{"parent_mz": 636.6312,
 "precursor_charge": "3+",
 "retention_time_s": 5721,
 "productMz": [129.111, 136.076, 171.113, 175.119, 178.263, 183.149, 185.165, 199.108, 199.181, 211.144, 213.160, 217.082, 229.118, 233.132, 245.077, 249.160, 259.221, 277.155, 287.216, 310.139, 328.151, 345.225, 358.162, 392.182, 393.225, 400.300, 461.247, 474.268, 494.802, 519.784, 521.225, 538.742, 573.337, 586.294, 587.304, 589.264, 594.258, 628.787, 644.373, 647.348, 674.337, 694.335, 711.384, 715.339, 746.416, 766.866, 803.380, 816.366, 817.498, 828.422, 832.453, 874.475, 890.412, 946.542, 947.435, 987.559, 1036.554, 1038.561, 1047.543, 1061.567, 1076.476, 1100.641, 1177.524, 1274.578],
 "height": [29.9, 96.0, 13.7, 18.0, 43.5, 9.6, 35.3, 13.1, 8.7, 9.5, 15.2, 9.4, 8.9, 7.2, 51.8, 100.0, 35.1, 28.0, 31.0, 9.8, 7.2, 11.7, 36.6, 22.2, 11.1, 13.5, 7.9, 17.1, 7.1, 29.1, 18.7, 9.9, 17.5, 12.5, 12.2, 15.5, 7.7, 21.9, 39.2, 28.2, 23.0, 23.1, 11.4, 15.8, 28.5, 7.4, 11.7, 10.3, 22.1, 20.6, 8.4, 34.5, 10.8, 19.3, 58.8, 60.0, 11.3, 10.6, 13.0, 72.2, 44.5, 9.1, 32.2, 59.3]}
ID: YLDELPTEGSESGHAFR 99%
Calculated mass: 1906.8697 Da
Error: +1.1 ppm
Explained intensity: 52%
Bonds covered: 13 of 16
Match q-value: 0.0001
Protein match: Fumarate hydratase class I (fumB, Q2K7M1)
Measured neutral mass: 1906.872 Da
Interpreted peaks: 136.08 immonium Y, 171.11 int PT-CO, 175.12 y1, 183.15 int LP-CO, 199.11 int PT, 211.14 int LP, 217.08 int SE, 229.12 int LD, 245.08 int DE, 249.16 a2, 277.16 b2, 310.14 int PTE-H2O, 328.15 int PTE, 358.16 int LDE, 392.18 b3, 393.23 y3, 521.23 b4, 538.74 y10(2+), 587.30 y5, 589.26 y11(2+), 628.79 y12-H2O(2+), 674.34 y6, 694.34 y13(2+), 803.38 y7, 816.37 y15(2+), 890.41 y8, 947.44 y9, 1076.48 y10, 1177.52 y11, 1274.58 y12

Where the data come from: Sample organism: Rhizobium etli CFN 42. Sample details: strain: CFN42; material: free-living cells; setting: free-living culture; time: 6 h growth; medium: minimal medium with ammonium chloride and succinate. Proteins were subjected to digestion with trypsin. Instrument: LTQ (fragmentation by HCD).